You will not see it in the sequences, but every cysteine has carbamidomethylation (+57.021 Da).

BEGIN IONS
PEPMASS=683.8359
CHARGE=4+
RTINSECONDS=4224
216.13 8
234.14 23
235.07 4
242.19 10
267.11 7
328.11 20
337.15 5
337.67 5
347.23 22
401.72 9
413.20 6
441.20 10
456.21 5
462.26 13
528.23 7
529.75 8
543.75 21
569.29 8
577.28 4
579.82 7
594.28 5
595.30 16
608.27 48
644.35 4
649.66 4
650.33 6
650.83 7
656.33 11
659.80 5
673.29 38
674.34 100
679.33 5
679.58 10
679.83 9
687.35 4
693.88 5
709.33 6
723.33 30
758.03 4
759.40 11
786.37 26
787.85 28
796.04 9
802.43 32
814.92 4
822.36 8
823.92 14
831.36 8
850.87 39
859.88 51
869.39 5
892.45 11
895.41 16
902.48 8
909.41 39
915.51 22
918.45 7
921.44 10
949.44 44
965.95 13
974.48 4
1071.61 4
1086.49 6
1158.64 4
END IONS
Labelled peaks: y2 (234.14), y3 (347.23), y4 (462.26), y5 (577.28), y6 (674.34), y6 2+ (337.67), y7 (802.43), y7 2+ (401.72), y8 (915.51), y10 (1071.61), y11 (1158.64), y11 2+ (579.82), y12 2+ (644.35), y13 2+ (693.88), y14 2+ (759.40), y15 2+ (823.92), y16 2+ (892.45), y16 3+ (595.30), y17 3+ (649.66), y18 3+ (687.35), b6 (673.29), b6 2+ (337.15), b7 (786.37), b8 (949.44), b9 (1086.49), b9 2+ (543.75), b10 2+ (608.27), b12 2+ (723.33), b13 2+ (787.85), b14 2+ (831.36), b15 2+ (859.88), b16 2+ (909.41), b17 2+ (965.95), b21 3+ (796.04), y2-H2O (216.13), y6-H2O (656.33), y15-H2O 2+ (814.92), b14-H2O 2+ (822.36), b15-H2O 2+ (850.87), a8 (921.44), p-H2O 4+ (679.33), p-NH3 4+ (679.58), IK internal (242.19), HE internal (267.11), PDD internal (328.11), PDDL internal (441.20), KPDD internal (456.21), PDDLS internal (528.23), p-NH3 4+ isotope (679.83)
Top candidate: TREGNDLYHEMVESGVIKPDDLSK, 0.99
Calculated mass: 2731.3123 Da
Precursor error: +0.8 ppm
Backbone bonds with an ion: 17 of 23
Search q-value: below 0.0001
Species: Paracoccus denitrificans
Residues whose order the peaks leave open: T1-D6, S23-K24

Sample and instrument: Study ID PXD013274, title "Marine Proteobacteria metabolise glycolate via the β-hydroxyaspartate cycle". Sample: Paracoccus denitrificans PD1222. Digestion of the proteins employed trypsin. Instrument: Q Exactive.